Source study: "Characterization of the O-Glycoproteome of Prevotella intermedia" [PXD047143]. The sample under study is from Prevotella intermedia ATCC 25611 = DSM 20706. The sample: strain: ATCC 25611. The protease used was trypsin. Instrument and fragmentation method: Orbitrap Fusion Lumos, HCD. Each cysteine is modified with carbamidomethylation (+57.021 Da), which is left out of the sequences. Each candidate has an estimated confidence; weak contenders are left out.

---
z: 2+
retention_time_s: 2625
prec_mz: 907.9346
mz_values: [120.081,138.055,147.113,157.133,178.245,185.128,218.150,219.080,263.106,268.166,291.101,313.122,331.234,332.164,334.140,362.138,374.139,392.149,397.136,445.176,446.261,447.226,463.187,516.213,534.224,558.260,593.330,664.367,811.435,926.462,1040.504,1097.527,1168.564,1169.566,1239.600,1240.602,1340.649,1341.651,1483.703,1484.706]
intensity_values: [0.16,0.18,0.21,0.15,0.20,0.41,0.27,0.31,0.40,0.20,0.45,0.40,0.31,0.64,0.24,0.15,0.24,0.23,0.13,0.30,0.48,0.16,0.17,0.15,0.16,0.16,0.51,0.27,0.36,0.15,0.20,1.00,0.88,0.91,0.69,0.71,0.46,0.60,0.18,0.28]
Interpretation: IAMETATGNDFAFDLAK
Assignment confidence: 0.95
Modified residues: none | Precursor error: -0.6 ppm | Matched intensity: 36% | Backbone bonds with an ion: 11 of 16 | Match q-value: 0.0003 | Source protein: peptidylprolyl isomerase (D2S45_06970, A0A3R8HPE8) | Measured neutral mass: 1813.855 Da | Order taken from the database: I1-A2, M3-T7
Fragment annotation: 120.081 [immonium F] | 147.113 [y1] | 157.133 [a2] | 185.128 [b2] | 218.150 [y2] | 331.234 [y3] | 334.140 [internal-DFA] | 362.138 [internal-MET] | 446.261 [y4] | 447.226 [internal-AFDL] | 593.330 [y5] | 664.367 [y6] | 811.435 [y7] | 926.462 [y8] | 1040.504 [y9] | 1097.527 [y10]